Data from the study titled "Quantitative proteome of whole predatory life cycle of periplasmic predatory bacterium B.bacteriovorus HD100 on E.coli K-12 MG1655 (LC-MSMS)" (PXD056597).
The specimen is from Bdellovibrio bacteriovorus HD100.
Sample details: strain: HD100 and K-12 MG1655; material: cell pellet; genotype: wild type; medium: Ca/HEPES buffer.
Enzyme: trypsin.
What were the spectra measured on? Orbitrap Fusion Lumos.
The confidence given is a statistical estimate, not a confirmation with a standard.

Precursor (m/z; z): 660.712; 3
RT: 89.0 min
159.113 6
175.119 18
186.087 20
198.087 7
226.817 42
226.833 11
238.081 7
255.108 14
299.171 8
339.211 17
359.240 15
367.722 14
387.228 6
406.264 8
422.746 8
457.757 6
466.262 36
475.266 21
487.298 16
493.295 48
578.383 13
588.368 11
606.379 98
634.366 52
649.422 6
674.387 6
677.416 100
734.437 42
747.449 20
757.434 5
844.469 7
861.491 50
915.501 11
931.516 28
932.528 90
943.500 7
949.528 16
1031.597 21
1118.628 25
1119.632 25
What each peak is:
y1+ +R	175.119
y3+ +AL	359.240
y4+ +Q	487.298
y5+ +F	634.366
y6+ +L	747.449
y7+ +N	861.491
y8+ +A	932.528
y9+ +V	1031.597
y10+ +S	1118.628
b1+ +[+304.2071]-T	406.264
b2+ +S	493.295
b3+ +L	606.379
b4+ +A	677.416
b5+ +G	734.437
b7+ +QS	949.528
b9+ +VA	1119.632
y8-NH3+	915.501
b3-H2O+	588.368
b7-H2O+	931.516
a3+	578.383
a4+	649.422
int(GQ)	186.087
int(ANL)	299.171
Best candidate: [+304.2071]-TSLAGQSVANLFQALR, 0.99
Calculated monoisotopic mass: 1979.1125 Da; Share of listed intensity explained: 77%; Bonds covered: 14 of 15; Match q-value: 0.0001; Source protein: Uncharacterized protein (Bd1874, Q6MLX9); Position in protein: 207-222; Measured neutral mass: 1979.114 Da; Order not shown by the fragments: A14-L15